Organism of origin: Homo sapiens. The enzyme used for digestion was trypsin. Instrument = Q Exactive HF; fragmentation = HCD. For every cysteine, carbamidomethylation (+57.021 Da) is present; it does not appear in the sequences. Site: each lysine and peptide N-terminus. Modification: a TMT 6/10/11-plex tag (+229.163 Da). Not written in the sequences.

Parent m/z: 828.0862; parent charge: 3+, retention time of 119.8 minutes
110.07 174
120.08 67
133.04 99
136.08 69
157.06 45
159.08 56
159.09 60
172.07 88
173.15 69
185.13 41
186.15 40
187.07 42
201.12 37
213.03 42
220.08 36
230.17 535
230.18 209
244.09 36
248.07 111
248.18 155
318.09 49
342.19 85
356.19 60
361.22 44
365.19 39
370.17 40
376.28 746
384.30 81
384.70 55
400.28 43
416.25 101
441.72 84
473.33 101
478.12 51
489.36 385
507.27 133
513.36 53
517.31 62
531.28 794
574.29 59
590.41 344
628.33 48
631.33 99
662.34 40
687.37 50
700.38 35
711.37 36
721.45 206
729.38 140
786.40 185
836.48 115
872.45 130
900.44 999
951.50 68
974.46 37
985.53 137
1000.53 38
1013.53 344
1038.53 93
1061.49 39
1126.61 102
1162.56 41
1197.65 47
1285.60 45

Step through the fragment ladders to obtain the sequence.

The precursor m/z of 828.0862 at charge 3+ translates to a neutral mass of 2481.237 Da.

For the y series, read from the C-terminus and start from water plus a proton (19.018):
y1 376.28: +357.26 = K(+229.16)
y2 489.36: +113.08 = L/I
y3 590.41: +101.05 = T
y4 721.45: +131.04 = M
y5 836.48: +115.03 = D
y6 951.50: +115.02 = D
y7 1038.53: +87.03 = S
y9 1285.60: +247.07 = a gap (could be C(+57.02) + S, in either order)
Going from the last y ion to the whole peptide (MH+): 1196.64 = an unresolved gap

The b series goes from the N-terminus, and its starting value is a proton (1.007):
b1 416.25: +415.24 = W with the terminal +229.16
b2 531.28: +115.03 = D
b3 628.33: +97.05 = P
b4 729.38: +101.05 = T
b5 786.40: +57.02 = G
b6 900.44: +114.04 = N
b7 1013.53: +113.09 = L/I
b8 1126.61: +113.08 = L/I
b9 1197.65: +71.04 = A

Reading, N- to C-terminus: WDPTGNLLA(247.07 Da)SDDMTLK (unresolved stretches are given as masses). Read L as L or I.

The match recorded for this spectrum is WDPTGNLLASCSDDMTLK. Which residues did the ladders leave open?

247.07 = SC(+57.02) (calculated 247.063)
Whole peptide: calculated 2481.229 Da, measured 2481.237.

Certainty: 0.99
What each peak is: 376.28 [y1]; 489.36 [y2]; 590.41 [y3]; 721.45 [y4]; 836.48 [y5]; 951.50 [y6]; 1038.53 [y7]; 1285.60 [y9]; 416.25 [b1]; 531.28 [b2]; 628.33 [b3]; 729.38 [b4]; 786.40 [b5]; 900.44 [b6]; 1013.53 [b7]; 1126.61 [b8]; 1197.65 [b9]; 711.37 [b4-H2O]; 872.45 [a6]; 985.53 [a7]; 159.08 [int. TG]; 172.07 [int. GN]; 185.13 [int. LA]; 220.08 [int. SC-CO]; 248.07 [int. SC]; 318.09 [int. SDD]; 370.17 [int. PTGN]; 478.12 [int. CSDD]; 133.04 [imm. C(cam)]; 159.09 [imm. W]; 230.17 [whole tag]